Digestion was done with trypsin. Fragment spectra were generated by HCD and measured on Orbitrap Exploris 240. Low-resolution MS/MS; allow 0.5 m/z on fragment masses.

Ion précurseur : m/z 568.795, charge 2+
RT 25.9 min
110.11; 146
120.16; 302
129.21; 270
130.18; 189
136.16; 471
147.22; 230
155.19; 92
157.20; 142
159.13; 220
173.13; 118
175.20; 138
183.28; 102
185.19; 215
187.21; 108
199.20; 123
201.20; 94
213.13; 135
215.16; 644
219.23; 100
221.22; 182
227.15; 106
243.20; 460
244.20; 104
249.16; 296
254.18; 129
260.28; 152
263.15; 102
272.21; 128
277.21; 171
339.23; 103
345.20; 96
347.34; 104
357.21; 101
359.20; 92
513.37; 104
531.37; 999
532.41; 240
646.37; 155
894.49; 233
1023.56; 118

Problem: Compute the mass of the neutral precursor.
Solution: Using (m/z − 1.00728) × 2, the mass is 1135.575 Da.

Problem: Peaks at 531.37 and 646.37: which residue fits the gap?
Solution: Spacing 115.00 -> aspartate (D), residue mass 115.03.

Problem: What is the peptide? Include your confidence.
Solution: IETFDPSSLK [0.99]

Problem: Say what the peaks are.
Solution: 120.16 immonium F; 129.21 y1-H2O; 147.22 y1; 215.16 a2; 243.20 b2; 260.28 y2; 347.34 y3; 513.37 y5-H2O; 531.37 y5; 532.41 y5 13C; 646.37 y6; 894.49 y8; 1023.56 y9